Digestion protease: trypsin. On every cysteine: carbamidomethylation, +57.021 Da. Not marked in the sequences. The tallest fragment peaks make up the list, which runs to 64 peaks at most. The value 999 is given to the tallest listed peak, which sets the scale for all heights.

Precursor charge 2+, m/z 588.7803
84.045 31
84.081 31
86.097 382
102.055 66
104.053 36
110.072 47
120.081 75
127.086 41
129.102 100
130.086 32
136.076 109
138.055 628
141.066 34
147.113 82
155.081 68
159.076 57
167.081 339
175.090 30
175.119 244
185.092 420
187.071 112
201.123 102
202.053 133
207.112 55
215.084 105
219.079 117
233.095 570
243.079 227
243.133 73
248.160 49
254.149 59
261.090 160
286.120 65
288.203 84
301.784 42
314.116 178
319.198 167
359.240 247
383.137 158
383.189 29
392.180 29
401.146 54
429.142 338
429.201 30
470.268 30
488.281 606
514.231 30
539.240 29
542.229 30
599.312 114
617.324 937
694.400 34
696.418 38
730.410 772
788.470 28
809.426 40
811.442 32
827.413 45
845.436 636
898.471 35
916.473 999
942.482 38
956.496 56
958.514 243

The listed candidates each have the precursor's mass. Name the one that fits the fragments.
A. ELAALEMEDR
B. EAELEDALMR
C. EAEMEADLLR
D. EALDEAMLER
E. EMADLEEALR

EMADLEEALR, listed as E. A count of matched b and y ions gives 2 for A, 1 for B, 2 for C, 2 for D and 9 for E.

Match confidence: 0.99
What each peak is:
84.045 → E-H2O immonium
86.097 → L/I immonium
102.055 → a1
104.053 → M immonium
159.076 → int(AD-CO)
175.119 → y1
187.071 → int(AD)
233.095 → a2
243.079 → b2-H2O
243.133 → int(LE)
261.090 → b2
288.203 → y2
314.116 → b3-H2O
359.240 → y3
429.142 → b4-H2O
429.201 → int(ADLE)
470.268 → y4-H2O
488.281 → y4
542.229 → b5-H2O
599.312 → y5-H2O
617.324 → y5
730.410 → y6
845.436 → y7
898.471 → y8-H2O
916.473 → y8